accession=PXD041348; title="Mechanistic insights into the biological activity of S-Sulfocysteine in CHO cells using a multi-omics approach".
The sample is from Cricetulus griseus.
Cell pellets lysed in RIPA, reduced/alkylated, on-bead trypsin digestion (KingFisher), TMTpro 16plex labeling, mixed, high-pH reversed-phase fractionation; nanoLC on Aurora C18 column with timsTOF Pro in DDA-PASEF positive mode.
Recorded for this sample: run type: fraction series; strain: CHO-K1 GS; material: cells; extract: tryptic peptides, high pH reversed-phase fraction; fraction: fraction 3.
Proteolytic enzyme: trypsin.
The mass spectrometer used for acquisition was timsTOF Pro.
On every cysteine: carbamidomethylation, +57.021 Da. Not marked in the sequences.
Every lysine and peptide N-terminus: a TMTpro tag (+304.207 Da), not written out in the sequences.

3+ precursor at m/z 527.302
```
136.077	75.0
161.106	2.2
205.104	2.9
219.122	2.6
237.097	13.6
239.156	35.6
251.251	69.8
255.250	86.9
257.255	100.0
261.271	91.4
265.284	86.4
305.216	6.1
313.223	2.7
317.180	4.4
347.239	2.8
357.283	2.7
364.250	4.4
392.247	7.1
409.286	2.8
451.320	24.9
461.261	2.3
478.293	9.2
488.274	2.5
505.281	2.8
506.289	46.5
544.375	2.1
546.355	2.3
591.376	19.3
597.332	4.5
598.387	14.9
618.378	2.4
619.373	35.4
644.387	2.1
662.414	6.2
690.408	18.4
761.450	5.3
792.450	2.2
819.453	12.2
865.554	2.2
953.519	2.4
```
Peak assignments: imm Y (136.08), intact tag (305.22), a1 (364.25), b1 (392.25), y1 (451.32), a2 (478.29), b2-H2O (488.27), b2 (506.29), a3 (591.38), y2 (598.39), b3 (619.37), a4 (662.41), b4 (690.41), y3 (761.45), b5 (819.45)
Peptide call: SNLAEYFK
Match probability: 0.99
Mods: only the fixed ones
Chemical formula: C61[13C]14H116N12[15N]4O20
Calculated monoisotopic mass: 1578.8903 Da
Explained intensity: 35%
Bond coverage: 7 of 7
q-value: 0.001
Observed mass: 1578.884 Da
Residues the ladder does not order: none